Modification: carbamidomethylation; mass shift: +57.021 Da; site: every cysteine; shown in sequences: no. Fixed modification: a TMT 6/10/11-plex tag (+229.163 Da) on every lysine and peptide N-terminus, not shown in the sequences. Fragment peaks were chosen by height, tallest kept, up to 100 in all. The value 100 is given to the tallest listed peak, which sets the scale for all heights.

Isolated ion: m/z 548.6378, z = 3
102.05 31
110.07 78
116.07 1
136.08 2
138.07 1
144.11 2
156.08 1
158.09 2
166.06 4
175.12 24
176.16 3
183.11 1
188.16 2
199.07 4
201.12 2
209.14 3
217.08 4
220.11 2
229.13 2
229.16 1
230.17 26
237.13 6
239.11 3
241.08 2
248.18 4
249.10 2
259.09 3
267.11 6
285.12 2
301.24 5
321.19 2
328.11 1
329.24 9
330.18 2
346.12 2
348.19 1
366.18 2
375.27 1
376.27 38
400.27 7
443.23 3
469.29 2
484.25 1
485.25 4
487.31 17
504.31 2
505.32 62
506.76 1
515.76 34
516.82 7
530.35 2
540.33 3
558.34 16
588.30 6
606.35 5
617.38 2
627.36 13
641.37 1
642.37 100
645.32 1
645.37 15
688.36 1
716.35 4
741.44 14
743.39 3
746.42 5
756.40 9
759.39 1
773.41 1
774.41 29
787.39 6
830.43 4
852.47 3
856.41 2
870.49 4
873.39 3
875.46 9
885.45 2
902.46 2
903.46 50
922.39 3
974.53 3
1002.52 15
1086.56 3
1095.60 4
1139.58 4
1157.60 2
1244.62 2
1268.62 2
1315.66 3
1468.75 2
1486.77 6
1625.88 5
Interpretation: VASASEEVHEK
Confidence in the match: confident, 99%
Calculated monoisotopic mass: 1642.8932 Da
Error: -1.0 ppm
Intensity explained: 78%
Backbone bonds with an ion: 10 of 10
Measured neutral mass: 1642.892 Da
Marked peaks:
102.05  imm. E
110.07  imm. H
199.07  internal SE-H2O
209.14  internal VH-CO
217.08  internal SE
230.17  cleaved tag
237.13  internal VH
239.11  internal HE-CO
241.08  internal EE-H2O
249.10  internal HE-H2O
259.09  internal EE
267.11  internal HE
301.24  a1
328.11  internal SEE-H2O
329.24  b1
346.12  internal SEE
366.18  internal EVH
376.27  y1
400.27  b2
469.29  b3-H2O
487.31  b3
505.32  y2
530.35  a4
540.33  b4-H2O
558.34  b4
617.38  a5
627.36  b5-H2O
642.37  y3
645.37  b5
741.44  y4
746.42  a6
756.40  b6-H2O
774.41  b6
852.47  y5-H2O
870.49  y5
875.46  a7
885.45  b7-H2O
903.46  b7
974.53  a8
1002.52  b8
1086.56  y7
1139.58  b9
1157.60  y8
1244.62  y9
1268.62  b10
1315.66  y10

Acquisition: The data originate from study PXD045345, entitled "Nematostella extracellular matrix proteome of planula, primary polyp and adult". Source species: Nematostella vectensis. The sample: material: decellularized mesoglea (extracellular matrix). For digestion, trypsin was used. Instrument = Q Exactive.